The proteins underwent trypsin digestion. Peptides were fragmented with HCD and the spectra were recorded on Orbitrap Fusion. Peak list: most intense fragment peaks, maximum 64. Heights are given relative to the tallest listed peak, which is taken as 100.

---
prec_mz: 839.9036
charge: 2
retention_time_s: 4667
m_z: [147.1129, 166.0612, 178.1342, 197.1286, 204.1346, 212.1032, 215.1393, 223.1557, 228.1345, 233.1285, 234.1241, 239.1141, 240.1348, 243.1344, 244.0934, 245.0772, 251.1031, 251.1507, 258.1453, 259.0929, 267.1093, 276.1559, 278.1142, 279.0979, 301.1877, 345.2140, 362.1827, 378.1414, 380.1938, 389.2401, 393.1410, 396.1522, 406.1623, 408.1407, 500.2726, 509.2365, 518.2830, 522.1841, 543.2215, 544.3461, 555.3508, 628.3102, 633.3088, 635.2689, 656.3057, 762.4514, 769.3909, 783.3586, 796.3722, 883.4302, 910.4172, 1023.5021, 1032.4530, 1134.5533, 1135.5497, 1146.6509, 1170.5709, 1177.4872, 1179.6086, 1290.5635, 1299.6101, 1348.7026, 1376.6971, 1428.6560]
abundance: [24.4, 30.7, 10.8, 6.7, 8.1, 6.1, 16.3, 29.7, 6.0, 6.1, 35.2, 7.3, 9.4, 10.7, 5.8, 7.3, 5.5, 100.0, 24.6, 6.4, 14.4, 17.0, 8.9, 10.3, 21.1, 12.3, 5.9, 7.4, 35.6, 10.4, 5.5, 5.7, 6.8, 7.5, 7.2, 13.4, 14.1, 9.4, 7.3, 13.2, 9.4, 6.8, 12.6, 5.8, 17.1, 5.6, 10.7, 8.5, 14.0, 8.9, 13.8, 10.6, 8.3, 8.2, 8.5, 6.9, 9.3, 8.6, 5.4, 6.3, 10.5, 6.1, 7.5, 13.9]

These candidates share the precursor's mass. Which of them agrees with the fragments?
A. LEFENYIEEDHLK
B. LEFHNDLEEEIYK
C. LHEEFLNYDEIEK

C, namely LHEEFLNYDEIEK. The number of matched b and y ions is 3 for A, 3 for B and 19 for C.

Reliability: 99%
Ions assigned:
251.1507: b2
380.1938: b3
223.1557: a2
258.1453: y2-18
147.1129: y1
656.3057: b5
276.1559: y2
215.1393: internal-EI-28
267.1093: internal-HE
518.2830: y4
796.3722: y6
1428.6560: y11
910.4172: y7
509.2365: b4
633.3088: y5
243.1344: internal-EI
769.3909: b6
1023.5021: y8
1299.6101: y10
389.2401: y3
279.0979: internal-YD
522.1841: internal-NYDE
1170.5709: y9
278.1142: internal-NY
883.4302: b7
783.3586: y12(2+)
408.1407: internal-YDE
378.1414: internal-HEE-18
245.0772: internal-DE
239.1141: internal-HE-28
543.2215: internal-HEEF
500.2726: y4-18
628.3102: a5
406.1623: internal-EEF
259.0929: internal-EE
1290.5635: b10
228.1345: internal-LN
362.1827: b3-18
396.1522: internal-HEE
251.1031: internal-YD-28
393.1410: internal-NYD